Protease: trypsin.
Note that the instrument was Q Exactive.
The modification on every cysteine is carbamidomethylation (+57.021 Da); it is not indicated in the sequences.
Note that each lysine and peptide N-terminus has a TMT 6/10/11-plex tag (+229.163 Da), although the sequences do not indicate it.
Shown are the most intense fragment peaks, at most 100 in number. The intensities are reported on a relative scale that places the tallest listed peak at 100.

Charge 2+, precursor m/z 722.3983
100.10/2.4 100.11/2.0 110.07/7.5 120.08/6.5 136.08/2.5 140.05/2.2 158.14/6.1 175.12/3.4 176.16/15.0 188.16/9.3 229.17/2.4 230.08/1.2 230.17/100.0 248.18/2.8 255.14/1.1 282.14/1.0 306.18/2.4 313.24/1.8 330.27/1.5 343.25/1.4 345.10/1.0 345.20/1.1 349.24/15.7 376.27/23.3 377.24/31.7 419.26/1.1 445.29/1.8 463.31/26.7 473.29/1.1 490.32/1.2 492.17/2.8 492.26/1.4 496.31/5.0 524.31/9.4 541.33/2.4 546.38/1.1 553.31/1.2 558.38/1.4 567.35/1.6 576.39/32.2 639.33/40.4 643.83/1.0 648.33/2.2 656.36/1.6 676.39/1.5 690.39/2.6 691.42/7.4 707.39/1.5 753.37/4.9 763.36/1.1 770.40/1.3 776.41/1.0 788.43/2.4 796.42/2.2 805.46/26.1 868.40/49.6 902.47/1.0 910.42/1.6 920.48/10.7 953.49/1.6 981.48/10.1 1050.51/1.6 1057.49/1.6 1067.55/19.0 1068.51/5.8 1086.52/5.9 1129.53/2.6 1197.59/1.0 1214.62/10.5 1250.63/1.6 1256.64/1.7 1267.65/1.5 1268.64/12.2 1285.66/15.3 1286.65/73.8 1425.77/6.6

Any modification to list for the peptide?
Negative.

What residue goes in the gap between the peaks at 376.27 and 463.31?
Observed 87.04, residue mass 87.03, matched to serine (S).

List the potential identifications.
FFDNDISK
Probability correct: 99%

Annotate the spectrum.
imm F 120.08 | internal DN 230.08 | whole tag 230.17 | internal DND 345.10 | a1 349.24 | y1 376.27 | b1 377.24 | y2-H2O 445.29 | y2 463.31 | internal FDND 492.17 | a2 496.31 | b2 524.31 | y3-H2O 558.38 | y3 576.39 | b3 639.33 | y4 691.42 | b4 753.37 | y5-NH3 788.43 | y5 805.46 | b5 868.40 | y6-H2O 902.47 | y6 920.48 | a6 953.49 | b6 981.48 | b7-H2O 1050.51 | y7 1067.55 | b7 1068.51

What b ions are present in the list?
b1, b2, b3, b4, b5, b6 and b7.